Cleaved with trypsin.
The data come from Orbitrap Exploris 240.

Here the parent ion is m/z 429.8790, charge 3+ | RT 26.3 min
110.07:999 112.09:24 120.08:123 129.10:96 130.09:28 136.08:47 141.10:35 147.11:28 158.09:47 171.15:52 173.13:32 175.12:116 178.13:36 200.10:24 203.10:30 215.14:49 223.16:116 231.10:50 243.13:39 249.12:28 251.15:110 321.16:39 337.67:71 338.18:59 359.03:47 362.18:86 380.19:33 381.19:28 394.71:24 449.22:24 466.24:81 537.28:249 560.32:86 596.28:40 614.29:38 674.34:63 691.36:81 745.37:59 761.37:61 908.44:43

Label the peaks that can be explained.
[(175.12, "y1 +R"), (338.18, "y2 +Y"), (466.24, "y3 +Q"), (537.28, "y4 +A"), (674.34, "y5 +H"), (337.67, "y5²⁺"), (761.37, "y6 +S"), (381.19, "y6²⁺"), (908.44, "y7 +F"), (251.15, "b2 +HL"), (380.19, "b3 +E"), (614.29, "b5 +FS"), (158.09, "y1-NH3"), (321.16, "y2-NH3"), (449.22, "y3-NH3"), (362.18, "b3-H2O"), (596.28, "b5-H2O"), (223.16, "a2"), (200.10, "AQ internal"), (215.14, "LE-CO internal"), (243.13, "LE internal"), (110.07, "H immonium"), (112.09, "R-NH3 immonium"), (120.08, "F immonium"), (136.08, "Y immonium")]

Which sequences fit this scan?
HLEFSHAQYR (prob. 99%)

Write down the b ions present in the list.
b2, b3 and b5.

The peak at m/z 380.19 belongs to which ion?
The ion at m/z 380.19 is b3, corresponding to the first 3 residues (HLE), charge 1+.

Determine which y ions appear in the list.
y1, y2, y3, y4, y5, y6 and y7.